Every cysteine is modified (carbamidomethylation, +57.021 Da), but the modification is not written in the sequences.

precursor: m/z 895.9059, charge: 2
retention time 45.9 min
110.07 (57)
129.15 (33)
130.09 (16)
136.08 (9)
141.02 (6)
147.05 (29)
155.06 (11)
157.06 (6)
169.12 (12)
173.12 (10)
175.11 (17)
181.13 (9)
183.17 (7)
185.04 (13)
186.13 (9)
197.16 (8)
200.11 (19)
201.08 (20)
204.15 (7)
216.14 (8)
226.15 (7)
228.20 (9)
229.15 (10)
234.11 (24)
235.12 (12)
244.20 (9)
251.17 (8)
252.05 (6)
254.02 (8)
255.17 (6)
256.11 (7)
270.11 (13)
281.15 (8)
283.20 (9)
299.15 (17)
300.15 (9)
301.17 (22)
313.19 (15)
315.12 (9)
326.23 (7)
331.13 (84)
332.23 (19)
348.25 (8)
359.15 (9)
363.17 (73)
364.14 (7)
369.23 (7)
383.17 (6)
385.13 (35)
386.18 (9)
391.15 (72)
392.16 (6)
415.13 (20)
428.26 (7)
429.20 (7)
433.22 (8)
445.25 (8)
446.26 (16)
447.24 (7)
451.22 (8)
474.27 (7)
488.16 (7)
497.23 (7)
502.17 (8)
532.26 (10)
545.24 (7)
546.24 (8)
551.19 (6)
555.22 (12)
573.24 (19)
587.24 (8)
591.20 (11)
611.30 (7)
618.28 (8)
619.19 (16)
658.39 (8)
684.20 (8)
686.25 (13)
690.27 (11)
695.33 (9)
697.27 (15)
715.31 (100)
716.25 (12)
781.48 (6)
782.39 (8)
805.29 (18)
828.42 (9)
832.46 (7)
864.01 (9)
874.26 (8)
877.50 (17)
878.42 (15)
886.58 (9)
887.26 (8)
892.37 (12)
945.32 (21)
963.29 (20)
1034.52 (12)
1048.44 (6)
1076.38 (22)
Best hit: [Gln->pyro-Glu]-QAAHPMADSAIPGDDPSK, probability 0.99
Modified residues: cyclisation to pyroglutamate on the N-terminus | Calculated monoisotopic mass: 1789.7941 Da | Precursor error: +1.7 ppm | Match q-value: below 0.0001 | Observed mass: 1789.797 Da | Stretches of unproven order: Q1-A2, G13-D14
Fragment ions: 110.07 (Imm-H), 129.15 (y1-H2O+), 147.05 (y1+), 155.06 (a2+), 183.17 (b2+), 226.15 (a3+), 234.11 (y2+), 254.02 (b3+), 313.19 (y3-H2O+), 331.13 (y3+), 363.17 (a4+), 391.15 (b4+), 392.16 (b4+ isotope), 428.26 (y4-H2O+), 446.26 (y4+), 488.16 (b5+), 551.19 (y11++), 591.20 (a6+), 618.28 (y6+), 619.19 (b6+), 690.27 (b7+), 697.27 (y7-H2O+), 715.31 (y7+), 716.25 (y7+ isotope), 805.29 (b8+), 828.42 (y8+), 874.26 (b9-H2O+), 892.37 (b9+), 945.32 (b10-H2O+), 963.29 (b10+), 1048.44 (a11+), 1076.38 (b11+)

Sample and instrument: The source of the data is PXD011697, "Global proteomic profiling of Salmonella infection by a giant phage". Source organism: Salmonella phage SPN3US. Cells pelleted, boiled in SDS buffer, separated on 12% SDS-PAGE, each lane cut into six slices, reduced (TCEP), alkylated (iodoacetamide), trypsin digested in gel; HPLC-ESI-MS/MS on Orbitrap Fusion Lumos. Sample conditions: material: cells; medium: M9CA medium with glucose. Digestion was done with trypsin. The experiment used Orbitrap Fusion Lumos as its mass spectrometer. Fragments were measured at unit resolution, so match them within 0.5 m/z.